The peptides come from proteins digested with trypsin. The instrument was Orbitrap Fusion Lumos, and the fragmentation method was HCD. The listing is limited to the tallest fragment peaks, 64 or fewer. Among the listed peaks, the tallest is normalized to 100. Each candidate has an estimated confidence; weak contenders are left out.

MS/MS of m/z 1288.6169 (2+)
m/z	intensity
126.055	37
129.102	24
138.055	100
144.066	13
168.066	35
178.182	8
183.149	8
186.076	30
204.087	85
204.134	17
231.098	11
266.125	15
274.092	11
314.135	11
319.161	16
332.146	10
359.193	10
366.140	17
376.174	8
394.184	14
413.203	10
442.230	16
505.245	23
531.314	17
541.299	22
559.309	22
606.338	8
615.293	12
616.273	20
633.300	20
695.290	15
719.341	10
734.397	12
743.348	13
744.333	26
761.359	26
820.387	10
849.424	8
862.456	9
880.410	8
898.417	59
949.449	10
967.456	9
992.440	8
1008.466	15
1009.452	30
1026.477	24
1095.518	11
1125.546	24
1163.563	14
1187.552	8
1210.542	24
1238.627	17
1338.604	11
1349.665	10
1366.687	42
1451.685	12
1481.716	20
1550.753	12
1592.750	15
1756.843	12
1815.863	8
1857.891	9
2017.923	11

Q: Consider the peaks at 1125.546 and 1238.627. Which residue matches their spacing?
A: Peak-to-peak difference 113.081; matches leucine or isoleucine (L/I), residue mass 113.084.

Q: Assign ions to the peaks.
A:
129.102 → y1-H2O
204.134 → y2
231.098 → internal-TE
266.125 → internal-QH
314.135 → internal-TET-H2O
319.161 → y3
332.146 → internal-TET
359.193 → b3
394.184 → internal-QHQ
442.230 → b4-H2O
505.245 → y4
531.314 → a5
541.299 → b5-H2O
559.309 → b5
615.293 → y5-H2O
616.273 → y5-NH3
633.300 → y5
719.341 → b6
743.348 → y6-H2O
744.333 → y6-NH3
761.359 → y6
820.387 → b7
880.410 → y7-H2O
898.417 → y7
949.449 → b8-H2O
967.456 → b8
1008.466 → y8-H2O
1026.477 → y8
1095.518 → b9
1125.546 → y9
1210.542 → b10
1238.627 → y10
1338.604 → b12
1349.665 → y12-NH3
1366.687 → y12
1451.685 → b13
1481.716 → y13
1550.753 → b14
1592.750 → y14-NH3
1756.843 → y15
1815.863 → b16
1857.891 → y16
2017.923 → y17

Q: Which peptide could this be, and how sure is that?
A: KTETVC[Carbamidomethyl]TFQDGALVQHQQWDGK (very strong, 99%)

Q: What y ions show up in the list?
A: y2, y3, y4, y5, y6, y7, y8, y9, y10, y12, y13, y15, y16 and y17.

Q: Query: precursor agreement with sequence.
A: Calculation gives m/z 1288.6135, hence an error of +2.6 ppm.

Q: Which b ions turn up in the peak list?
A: b3, b5, b6, b7, b8, b9, b10, b12, b13, b14 and b16.